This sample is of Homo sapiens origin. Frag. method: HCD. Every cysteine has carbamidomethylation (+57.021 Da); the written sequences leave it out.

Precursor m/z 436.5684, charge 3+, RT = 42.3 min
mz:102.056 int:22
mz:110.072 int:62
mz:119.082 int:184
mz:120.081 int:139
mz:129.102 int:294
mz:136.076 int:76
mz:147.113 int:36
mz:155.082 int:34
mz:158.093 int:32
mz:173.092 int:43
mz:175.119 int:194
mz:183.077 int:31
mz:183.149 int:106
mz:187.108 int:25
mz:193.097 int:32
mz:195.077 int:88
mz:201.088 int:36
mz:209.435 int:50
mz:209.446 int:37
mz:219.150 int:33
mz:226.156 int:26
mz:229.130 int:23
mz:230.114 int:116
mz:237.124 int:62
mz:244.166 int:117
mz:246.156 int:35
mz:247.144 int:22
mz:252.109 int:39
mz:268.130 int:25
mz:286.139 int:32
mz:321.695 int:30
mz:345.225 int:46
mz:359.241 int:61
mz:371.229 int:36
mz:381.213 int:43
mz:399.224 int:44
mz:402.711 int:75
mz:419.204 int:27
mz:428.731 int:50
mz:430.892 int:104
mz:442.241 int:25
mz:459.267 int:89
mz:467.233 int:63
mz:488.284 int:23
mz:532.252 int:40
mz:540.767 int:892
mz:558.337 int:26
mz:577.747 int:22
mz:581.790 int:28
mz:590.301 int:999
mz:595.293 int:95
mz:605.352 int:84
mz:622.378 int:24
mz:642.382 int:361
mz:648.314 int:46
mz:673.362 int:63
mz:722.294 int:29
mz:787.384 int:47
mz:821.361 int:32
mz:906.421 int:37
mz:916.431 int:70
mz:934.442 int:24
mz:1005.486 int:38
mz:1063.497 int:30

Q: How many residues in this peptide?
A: Length: 10 residues.

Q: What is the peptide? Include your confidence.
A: KVFERCELAR
Certainty: confident

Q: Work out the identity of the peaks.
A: {"102.056": "E immonium", "120.081": "F immonium", "158.093": "y1-NH3", "175.119": "y1", "219.150": "int. VF-CO", "229.130": "y2-NH3", "246.156": "y2", "247.144": "int. VF", "359.241": "y3", "402.711": "y6++", "430.892": "p-NH3+++", "467.233": "y7++", "488.284": "y4", "532.252": "y8-NH3++", "540.767": "y8++", "581.790": "y9-NH3++", "590.301": "y9++", "648.314": "y5", "787.384": "y6-NH3", "916.431": "y7-NH3", "1063.497": "y8-NH3"}

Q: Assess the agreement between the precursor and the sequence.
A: Compared with the calculated m/z (436.5678), the error amounts to +1.4 ppm.

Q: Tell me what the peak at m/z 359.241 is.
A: That's y3 at m/z 359.241, in other words the last 3 residues (LAR), charge 1+.